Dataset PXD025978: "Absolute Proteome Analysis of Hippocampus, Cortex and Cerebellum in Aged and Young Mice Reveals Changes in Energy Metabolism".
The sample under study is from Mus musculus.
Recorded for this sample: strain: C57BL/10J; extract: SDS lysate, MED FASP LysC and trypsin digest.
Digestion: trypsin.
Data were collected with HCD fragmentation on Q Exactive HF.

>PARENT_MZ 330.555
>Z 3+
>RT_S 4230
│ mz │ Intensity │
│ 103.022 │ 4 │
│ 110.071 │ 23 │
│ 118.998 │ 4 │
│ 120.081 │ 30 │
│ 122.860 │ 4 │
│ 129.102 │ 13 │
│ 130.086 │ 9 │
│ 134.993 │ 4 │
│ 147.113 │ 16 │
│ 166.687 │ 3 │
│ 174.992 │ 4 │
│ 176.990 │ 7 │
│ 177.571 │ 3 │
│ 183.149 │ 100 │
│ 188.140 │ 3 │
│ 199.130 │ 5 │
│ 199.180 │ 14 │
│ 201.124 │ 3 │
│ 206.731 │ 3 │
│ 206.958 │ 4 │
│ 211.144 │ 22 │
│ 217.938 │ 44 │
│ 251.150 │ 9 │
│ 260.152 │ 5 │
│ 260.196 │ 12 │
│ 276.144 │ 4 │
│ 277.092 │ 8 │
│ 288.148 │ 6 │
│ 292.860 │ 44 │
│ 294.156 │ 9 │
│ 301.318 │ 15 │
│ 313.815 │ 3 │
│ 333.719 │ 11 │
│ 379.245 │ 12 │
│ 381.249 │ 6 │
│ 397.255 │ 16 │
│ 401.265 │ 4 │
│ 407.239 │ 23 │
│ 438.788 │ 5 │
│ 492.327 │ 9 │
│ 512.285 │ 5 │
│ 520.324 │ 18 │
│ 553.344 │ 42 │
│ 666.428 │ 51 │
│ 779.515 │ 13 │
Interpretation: IPILGVHLK (firm, 99%)
Modified residues: none; Theoretical neutral mass: 988.6433 Da; Share of listed intensity explained: 68%; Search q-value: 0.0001; Neutral mass: 988.643 Da
Peak annotations:
- imm. H, 110.071
- y1-H2O, 129.102
- y1-NH3, 130.086
- y1, 147.113
- a2, 183.149
- y3++, 199.130
- b2, 211.144
- internal HL, 251.150
- y2, 260.196
- y8+++, 292.860
- internal GVH, 294.156
- y6++, 333.719
- y3-H2O, 379.245
- internal PILG, 381.249
- y3, 397.255
- internal LGVH, 407.239
- y8++, 438.788
- y5, 553.344
- y6, 666.428
- y7, 779.515